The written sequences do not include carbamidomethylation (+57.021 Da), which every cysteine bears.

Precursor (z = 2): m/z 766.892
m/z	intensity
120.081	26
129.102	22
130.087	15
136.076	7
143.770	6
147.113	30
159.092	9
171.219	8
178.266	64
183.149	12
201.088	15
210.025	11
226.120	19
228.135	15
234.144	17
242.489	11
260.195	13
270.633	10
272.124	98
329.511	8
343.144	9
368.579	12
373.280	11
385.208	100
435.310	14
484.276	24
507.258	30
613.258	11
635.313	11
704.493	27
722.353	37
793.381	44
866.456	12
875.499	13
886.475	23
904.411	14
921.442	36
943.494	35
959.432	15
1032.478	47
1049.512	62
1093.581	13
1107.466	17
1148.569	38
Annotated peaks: 129.10 y1-18, 130.09 y1-17, 147.11 y1, 228.14 int VQ, 234.14 y2, 272.12 b2, 385.21 b3, 484.28 b4, 507.26 y4, 635.31 y5, 722.35 y6, 793.38 y7, 904.41 y8-17, 921.44 y8, 1032.48 y9-17, 1049.51 y9, 1148.57 y10
Peptide candidates:
- [+43.0058]-DLLVQQASQCLSK, favoured
Measured neutral mass: 1531.769 Da

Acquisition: Species sampled: Mus musculus. The sample: material: kidney; time: adult; extract: 80S ribosome (monosome) proteins. Proteins were proteolysed with trypsin. Instrument and fragmentation method: Orbitrap Fusion Lumos, HCD.